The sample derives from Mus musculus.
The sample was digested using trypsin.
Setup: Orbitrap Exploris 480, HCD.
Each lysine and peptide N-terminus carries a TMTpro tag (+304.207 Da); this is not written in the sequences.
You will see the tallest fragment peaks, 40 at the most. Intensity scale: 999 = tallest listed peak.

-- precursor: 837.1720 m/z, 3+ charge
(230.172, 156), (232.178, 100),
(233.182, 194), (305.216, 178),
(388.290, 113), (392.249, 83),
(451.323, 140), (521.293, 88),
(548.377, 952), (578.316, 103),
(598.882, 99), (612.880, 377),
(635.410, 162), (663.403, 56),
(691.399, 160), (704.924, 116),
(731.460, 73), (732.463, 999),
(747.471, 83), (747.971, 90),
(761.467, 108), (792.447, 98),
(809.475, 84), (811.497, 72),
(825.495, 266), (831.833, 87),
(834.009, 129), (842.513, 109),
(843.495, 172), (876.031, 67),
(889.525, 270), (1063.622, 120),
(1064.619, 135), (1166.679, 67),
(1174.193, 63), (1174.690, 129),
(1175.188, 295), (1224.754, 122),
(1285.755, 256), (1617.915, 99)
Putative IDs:
1. SEGITKPSLQQPSPK (prob. 99%)
PTMs: only the fixed ones
Calculated mass: 2508.4733 Da
Backbone bonds with an ion: 13 of 14
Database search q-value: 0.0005
Organism: Mus musculus
Measured neutral mass: 2508.494 Da
Stretches of unproven order: P7-S8
Fragment matches: y_4 at 732.463 | y_2 at 548.377 | b_6^2+ at 612.880 | b_11^2+ at 889.525 | b_10^2+ at 825.495 | y_9 at 1285.755 | whole tag at 305.216 | y_5-NH3 at 843.495 | y_3 at 635.410 | b_4 at 691.399 | y_1 at 451.323 | b_6 at 1224.754 | b_8^2+ at 704.924 | y_5-H2O at 842.513 | b_9^2+ at 761.467 | b_3 at 578.316 | b_5 at 792.447 | b_2 at 521.293 | b_1 at 392.249 | a_4 at 663.403